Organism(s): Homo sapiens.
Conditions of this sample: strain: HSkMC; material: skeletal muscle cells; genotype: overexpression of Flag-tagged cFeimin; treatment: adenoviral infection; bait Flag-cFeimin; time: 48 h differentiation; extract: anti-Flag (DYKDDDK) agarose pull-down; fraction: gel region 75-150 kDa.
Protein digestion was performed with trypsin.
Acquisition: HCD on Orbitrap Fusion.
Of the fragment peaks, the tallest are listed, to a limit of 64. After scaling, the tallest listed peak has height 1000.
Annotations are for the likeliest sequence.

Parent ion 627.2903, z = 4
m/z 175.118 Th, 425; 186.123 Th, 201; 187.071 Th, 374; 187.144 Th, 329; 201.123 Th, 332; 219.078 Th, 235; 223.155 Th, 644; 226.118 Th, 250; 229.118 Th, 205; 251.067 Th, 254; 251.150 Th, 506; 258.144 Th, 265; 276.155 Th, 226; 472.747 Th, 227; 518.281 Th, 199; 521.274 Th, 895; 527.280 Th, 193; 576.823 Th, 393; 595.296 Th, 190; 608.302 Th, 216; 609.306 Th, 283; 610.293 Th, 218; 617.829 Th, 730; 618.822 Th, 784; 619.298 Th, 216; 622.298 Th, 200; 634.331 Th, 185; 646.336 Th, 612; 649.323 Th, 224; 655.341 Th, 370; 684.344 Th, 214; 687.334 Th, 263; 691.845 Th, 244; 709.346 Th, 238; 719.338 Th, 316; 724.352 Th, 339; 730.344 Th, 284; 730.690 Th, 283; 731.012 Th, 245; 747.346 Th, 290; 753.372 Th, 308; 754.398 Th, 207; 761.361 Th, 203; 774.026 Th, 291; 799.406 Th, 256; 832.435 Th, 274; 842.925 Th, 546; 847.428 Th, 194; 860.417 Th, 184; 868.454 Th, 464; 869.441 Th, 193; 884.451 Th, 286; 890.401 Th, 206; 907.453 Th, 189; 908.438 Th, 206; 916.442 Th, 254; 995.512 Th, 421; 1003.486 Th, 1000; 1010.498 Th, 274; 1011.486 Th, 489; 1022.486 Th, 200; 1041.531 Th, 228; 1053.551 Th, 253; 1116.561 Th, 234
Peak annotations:
276.155 y2
518.281 y4
655.341 y5
754.398 y6
868.454 y7
1053.551 y9
527.280 y9(2+)
576.823 y10(2+)
634.331 y11(2+)
691.845 y12(2+)
799.406 y14(2+)
842.925 y15(2+)
916.442 y16(2+)
687.334 y18(3+)
730.344 y19(3+)
774.026 y20(3+)
187.071 b2
258.144 y2-18
907.453 y16-18(2+)
Peptide call: ADMEDLM[Oxidation]SSKDDVGKNVHELEK
Probability: 75%
Alternative assignments: ADM[Oxidation]EDLMSSKDDVGKNVHELEK (confidence 25%)
Positional isomers that this scan does not fully resolve.
Protein match: Myosin-10 (MYH10, P35580); Position in protein: 1511-1532; Precursor neutral mass: 2505.132 Da